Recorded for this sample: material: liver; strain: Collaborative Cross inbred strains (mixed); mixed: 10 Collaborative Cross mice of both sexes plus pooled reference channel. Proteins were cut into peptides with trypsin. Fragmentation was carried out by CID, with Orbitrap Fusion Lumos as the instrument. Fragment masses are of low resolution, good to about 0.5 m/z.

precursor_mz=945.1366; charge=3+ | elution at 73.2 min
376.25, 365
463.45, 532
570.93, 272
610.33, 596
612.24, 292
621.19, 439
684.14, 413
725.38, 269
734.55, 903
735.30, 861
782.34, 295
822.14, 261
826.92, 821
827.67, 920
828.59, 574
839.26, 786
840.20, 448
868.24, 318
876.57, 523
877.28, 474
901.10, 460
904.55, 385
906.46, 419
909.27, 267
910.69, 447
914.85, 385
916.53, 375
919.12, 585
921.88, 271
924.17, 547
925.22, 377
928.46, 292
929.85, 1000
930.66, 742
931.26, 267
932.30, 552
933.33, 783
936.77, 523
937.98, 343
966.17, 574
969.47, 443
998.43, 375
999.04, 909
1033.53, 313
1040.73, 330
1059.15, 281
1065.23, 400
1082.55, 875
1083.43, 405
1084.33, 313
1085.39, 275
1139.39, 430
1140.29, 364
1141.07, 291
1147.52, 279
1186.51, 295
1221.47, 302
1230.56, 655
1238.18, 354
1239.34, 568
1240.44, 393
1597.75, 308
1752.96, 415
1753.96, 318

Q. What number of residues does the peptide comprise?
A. The peptide is 21 residues long.

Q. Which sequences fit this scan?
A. (tmt)-MTC(cam)QEFITNLQGVNEGGDFSK(tmt)
Confidence in the match: almost certain

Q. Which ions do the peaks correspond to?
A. 376.25 y1, 463.45 y2, 610.33 y3, 725.38 y4, 782.34 y5, 839.26 y6, 1082.55 y8, 684.14 y11^2+, 904.55 y15^2+, 1139.39 b7, 734.55 b10^2+, 826.92 b12^2+, 876.57 b13^2+, 933.33 b14^2+, 1186.51 y19^2+ or b19^2+, 840.20 y6 isotope, 1083.43 y8 isotope, 1140.29 b7 isotope